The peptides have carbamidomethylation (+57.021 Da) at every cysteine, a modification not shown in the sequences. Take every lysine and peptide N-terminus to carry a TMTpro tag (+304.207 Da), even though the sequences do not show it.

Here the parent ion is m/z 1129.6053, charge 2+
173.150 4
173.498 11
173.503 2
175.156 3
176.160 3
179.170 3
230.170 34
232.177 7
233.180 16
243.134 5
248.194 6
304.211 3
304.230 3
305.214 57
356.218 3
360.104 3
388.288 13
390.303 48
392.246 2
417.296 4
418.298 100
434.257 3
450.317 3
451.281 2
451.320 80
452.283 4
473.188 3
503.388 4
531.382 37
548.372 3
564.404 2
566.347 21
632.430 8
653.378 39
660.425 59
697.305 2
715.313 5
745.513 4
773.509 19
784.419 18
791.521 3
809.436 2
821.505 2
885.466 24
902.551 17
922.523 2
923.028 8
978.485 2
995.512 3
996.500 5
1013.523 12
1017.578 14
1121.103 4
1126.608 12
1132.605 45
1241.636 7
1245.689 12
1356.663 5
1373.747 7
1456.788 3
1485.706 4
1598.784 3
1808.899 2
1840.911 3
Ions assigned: y1 at 451.32, y2 at 566.35, y3 at 653.38, y4 at 784.42, y5 at 885.47, y6 at 1013.52, y7 at 1126.61, y8 at 1241.64, y9 at 1356.66, y10 at 1485.71, y11 at 1598.78, y13 at 1840.91, b1 at 418.30, b2 at 531.38, b3 at 660.43, b4 at 773.51, b5 at 902.55, b6 at 1017.58, b7 at 1132.61, b8 at 1245.69, b9 at 1373.75, y6-H2O at 995.51, y6-NH3 at 996.50, b10-H2O at 1456.79, a1 at 390.30, a2 at 503.39, a3 at 632.43, a4 at 745.51, parent-NH3^2 at 1121.10, int LE at 243.13, int LEL at 356.22, int EDD at 360.10, int LEDD at 473.19, tag ion at 305.21
Potential peptides:
1. ILELEDDIQTMSDK: 99%
Modified residues: only the fixed ones | Formula: C85[13C]14H166N18[15N]4O34S | Calculated monoisotopic mass: 2257.2009 Da | Precursor mass error: -2.1 ppm | Intensity explained: 81% | Bond coverage: 13 of 13 | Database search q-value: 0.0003 | Protein: Calcium-binding and coiled-coil domain-containing protein 1 (Calcoco1, Q66HR5) | Residues: 230-243 | Organism: Rattus norvegicus

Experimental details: Derived from Rattus norvegicus. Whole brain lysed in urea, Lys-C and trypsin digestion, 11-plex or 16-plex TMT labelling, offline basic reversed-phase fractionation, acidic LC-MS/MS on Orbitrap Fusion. The protease here was trypsin. Instrument = Orbitrap Fusion; fragmentation = HCD.